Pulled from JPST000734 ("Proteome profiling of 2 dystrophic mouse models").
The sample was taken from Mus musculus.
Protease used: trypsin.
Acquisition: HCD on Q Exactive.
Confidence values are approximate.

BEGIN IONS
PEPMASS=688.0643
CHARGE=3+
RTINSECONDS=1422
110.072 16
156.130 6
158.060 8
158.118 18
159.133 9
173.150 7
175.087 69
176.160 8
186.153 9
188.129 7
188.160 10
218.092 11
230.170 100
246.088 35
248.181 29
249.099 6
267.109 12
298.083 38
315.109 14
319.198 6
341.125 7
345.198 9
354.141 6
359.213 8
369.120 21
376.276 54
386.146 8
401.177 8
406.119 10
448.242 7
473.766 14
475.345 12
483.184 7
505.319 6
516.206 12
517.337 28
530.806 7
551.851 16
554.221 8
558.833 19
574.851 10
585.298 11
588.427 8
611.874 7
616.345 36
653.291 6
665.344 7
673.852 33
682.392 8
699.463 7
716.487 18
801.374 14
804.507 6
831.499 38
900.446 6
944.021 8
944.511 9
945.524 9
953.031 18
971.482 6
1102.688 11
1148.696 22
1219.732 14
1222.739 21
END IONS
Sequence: (+229.16)-EK(+229.16)DDREDQLVK(+229.16)
Conf.: 0.99
Chemical formula: C80[13C]12H155N20[15N]3O29; Error: +1.7 ppm; Explained intensity: 34%; Observed mass: 2061.171 Da
Peaks accounted for: 230.170 is cleaved tag, 359.213 is b1, 376.276 is y1, 401.177 is internal-DRE, 473.766 is b4++, 475.345 is y2, 516.206 is internal-DDRE, 558.833 is y7++, 588.427 is y3, 665.344 is b7-NH3++, 673.852 is b7++, 682.392 is precursor-NH3+++, 699.463 is y4-NH3, 716.487 is y4, 831.499 is b3